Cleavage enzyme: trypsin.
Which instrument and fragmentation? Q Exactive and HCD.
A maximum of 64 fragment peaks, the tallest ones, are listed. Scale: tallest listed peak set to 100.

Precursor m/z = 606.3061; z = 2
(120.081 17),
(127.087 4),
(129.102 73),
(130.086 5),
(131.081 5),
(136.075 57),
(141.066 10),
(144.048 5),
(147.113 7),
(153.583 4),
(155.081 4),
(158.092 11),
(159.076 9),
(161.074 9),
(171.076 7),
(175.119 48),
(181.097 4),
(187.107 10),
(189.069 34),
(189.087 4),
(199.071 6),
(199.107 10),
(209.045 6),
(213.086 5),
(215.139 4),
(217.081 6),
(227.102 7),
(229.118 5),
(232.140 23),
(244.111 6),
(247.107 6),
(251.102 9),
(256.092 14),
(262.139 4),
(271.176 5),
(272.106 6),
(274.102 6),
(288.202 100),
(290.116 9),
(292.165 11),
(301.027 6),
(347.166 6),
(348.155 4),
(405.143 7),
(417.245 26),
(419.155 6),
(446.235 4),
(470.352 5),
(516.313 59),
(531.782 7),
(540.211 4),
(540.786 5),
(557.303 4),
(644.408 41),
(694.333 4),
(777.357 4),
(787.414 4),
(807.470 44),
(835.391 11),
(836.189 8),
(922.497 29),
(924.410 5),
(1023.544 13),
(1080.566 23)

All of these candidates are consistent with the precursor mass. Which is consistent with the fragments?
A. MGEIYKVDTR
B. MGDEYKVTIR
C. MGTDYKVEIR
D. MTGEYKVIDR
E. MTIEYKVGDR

It's C: MGTDYKVEIR.

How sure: secure, 99%
Peak identities:
m/z 175.12: y_1
m/z 288.20: y_2
m/z 417.25: y_3
m/z 516.31: y_4
m/z 644.41: y_5
m/z 807.47: y_6
m/z 922.50: y_7
m/z 1023.54: y_8
m/z 1080.57: y_9
m/z 540.79: y_9++
m/z 189.07: b_2
m/z 290.12: b_3
m/z 405.14: b_4
m/z 924.41: b_8
m/z 158.09: y_1-NH3
m/z 271.18: y_2-NH3
m/z 531.78: y_9-H2O++
m/z 272.11: b_3-H2O
m/z 777.36: b_7-H2O
m/z 161.07: a_2
m/z 131.08: internal GT-CO
m/z 141.07: internal GT-H2O
m/z 159.08: internal GT
m/z 189.09: internal TD-CO
m/z 199.07: internal TD-H2O
m/z 217.08: internal TD
m/z 229.12: internal VE
m/z 256.09: internal GTD-H2O
m/z 274.10: internal GTD
m/z 292.17: internal YK
m/z 136.08: immonium Y